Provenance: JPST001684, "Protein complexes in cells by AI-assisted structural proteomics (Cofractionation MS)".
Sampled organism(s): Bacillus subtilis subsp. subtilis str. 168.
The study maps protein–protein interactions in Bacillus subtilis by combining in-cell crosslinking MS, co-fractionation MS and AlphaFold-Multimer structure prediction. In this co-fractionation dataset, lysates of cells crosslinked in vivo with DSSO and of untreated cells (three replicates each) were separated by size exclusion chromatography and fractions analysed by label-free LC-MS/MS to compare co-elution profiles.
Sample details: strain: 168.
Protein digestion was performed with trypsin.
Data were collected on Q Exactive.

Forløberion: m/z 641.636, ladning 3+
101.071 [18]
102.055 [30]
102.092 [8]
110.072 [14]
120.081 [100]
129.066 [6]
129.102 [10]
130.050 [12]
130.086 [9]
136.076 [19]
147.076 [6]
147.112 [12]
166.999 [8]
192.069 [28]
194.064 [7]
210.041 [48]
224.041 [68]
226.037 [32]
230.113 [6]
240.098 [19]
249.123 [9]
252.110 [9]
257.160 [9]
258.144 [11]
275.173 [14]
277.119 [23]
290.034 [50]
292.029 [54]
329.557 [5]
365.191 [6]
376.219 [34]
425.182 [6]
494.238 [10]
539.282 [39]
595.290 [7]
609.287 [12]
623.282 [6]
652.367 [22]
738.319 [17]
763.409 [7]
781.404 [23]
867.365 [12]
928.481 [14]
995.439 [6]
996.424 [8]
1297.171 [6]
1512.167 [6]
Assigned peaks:
147.112,y1 +K
275.173,y2 +Q
376.219,y3 +T
539.282,y4 +Y
652.367,y5 +I
781.404,y6 +E
928.481,y7 +F
609.287,b5
738.319,b6 +E
867.365,b7 +E
995.439,b8 +Q
129.102,y1-H2O
130.086,y1-NH3
257.160,y2-H2O
258.144,y2-NH3
763.409,y6-H2O
425.182,b7-H2O(2+)
230.113,internal TQ
249.123,internal FE-CO
252.110,internal HN
277.119,internal FE
365.191,internal HNL
494.238,internal HNLE
101.071,Imm-Q
102.055,Imm-E
110.072,Imm-H
120.081,Imm-F
136.076,Imm-Y
Proposed sequence: M(+15.99)PHNLEEQFEIYTQK
Confidence: 98%
Theoretical neutral mass: 1921.8880 Da
Backbone bonds with an ion: 10 of 14
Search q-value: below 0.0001
Protein match: Pyruvate dehydrogenase E1 component subunit alpha (pdhA, P21881)
Species: Bacillus subtilis
Order not shown by the fragments: M1-L5